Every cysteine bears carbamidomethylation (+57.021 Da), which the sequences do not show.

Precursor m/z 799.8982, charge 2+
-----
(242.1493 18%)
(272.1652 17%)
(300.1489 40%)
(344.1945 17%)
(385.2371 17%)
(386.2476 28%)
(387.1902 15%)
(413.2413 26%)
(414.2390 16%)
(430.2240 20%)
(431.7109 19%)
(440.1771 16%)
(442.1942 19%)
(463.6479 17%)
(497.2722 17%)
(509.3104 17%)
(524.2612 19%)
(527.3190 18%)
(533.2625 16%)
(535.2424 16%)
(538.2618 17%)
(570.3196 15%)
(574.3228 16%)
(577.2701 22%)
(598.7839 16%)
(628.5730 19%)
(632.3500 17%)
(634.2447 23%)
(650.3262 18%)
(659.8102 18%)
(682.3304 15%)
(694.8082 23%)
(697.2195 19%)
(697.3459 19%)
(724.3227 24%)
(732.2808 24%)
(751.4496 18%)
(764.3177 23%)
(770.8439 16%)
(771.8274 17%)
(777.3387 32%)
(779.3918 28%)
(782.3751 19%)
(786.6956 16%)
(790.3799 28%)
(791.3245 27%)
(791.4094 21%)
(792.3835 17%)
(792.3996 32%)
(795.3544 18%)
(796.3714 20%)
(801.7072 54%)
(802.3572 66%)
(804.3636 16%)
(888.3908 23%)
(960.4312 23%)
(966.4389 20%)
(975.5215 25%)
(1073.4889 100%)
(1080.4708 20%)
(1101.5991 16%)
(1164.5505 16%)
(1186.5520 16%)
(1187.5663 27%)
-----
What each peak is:
m/z 1073.4889: y9
m/z 1186.5520: y10
m/z 650.3262: y11^2
m/z 413.2413: b4
m/z 344.1945: y3-H2O
m/z 272.1652: a3
Peptide call: VAELINASYFENTK
Certainty: 60%
Not ruled out: something unlisted, probability 40%

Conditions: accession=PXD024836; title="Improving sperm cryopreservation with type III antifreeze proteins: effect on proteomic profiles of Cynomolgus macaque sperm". Experimental condition: organism: Macaca fascicularis; material: sperm. The proteins had been digested by trypsin. Note that the instrument was timsTOF Pro.